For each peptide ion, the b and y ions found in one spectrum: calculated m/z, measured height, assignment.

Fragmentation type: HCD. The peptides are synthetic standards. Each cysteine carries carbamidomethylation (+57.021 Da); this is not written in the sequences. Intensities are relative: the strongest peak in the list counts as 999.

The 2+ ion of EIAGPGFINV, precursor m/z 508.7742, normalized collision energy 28
118.086 [370] y1,
232.129 [999] y2,
243.134 [183] b2,
345.213 [106] y3,
525.267 [164] b6,
646.356 [170] y6,
672.335 [968] b7,
703.377 [110] y7,
774.414 [109] y8,
785.419 [312] b8,
899.462 [112] b9

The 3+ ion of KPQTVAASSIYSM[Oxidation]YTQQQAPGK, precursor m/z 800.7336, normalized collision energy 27
147.113 [62] y1,
204.134 [96] y2,
226.155 [16] b2,
301.187 [999] y3,
372.224 [207] y4,
500.283 [74] y5,
554.330 [33] b5,
584.277 [36] y10^2+,
625.367 [42] b6,
628.341 [144] y6,
690.845 [42] b13^2+,
696.404 [48] b7,
709.324 [50] y12^2+,
756.400 [71] y7,
822.901 [30] b15^2+,
857.448 [194] y8,
870.468 [108] b9,
950.959 [50] b17^2+,
983.552 [174] b10,
1014.988 [68] b18^2+,
1020.511 [175] y9,
1050.507 [142] b19^2+,
1146.615 [86] b11,
1167.546 [58] y10,
1233.647 [42] b12,
1254.578 [78] y11,
1380.683 [33] b13,
1417.642 [31] y12

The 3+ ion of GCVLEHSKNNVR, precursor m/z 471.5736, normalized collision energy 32
175.119 [87] y1,
218.059 [467] b2,
274.187 [24] y2,
315.688 [6] y5^2+,
317.128 [63] b3,
359.204 [40] y6^2+,
388.230 [42] y3,
427.733 [700] y7^2+,
430.212 [6] b4,
492.254 [321] y8^2+,
502.273 [186] y4,
548.797 [838] y9^2+,
598.331 [999] y10^2+,
630.368 [178] y5,
678.346 [17] y11^2+,
717.400 [485] y6,
854.459 [182] y7,
983.502 [125] y8

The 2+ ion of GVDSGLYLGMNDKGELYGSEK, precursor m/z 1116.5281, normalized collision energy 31
147.113 [163] y1,
276.155 [83] y2,
363.187 [128] y3,
416.178 [118] b5,
420.209 [341] y4,
529.262 [266] b6,
583.272 [267] y5,
692.325 [218] b7,
696.356 [175] y6,
714.327 [119] y13^2+,
770.869 [114] y14^2+,
852.401 [290] y15^2+,
882.420 [324] y8,
908.943 [131] y16^2+,
937.454 [117] y17^2+,
980.970 [335] y18^2+,
1010.515 [245] y9,
1038.483 [120] y19^2+,
1125.542 [123] y10,
1239.585 [181] y11,
1370.626 [152] y12,
1427.647 [999] y13,
1540.731 [439] y14,
1703.795 [284] y15

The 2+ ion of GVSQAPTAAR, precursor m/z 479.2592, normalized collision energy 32
157.097 [166] b2,
175.119 [84] y1,
244.129 [56] b3,
258.150 [109] y5^2+,
515.294 [999] y5,
586.331 [653] y6,
714.389 [121] y7,
801.421 [413] y8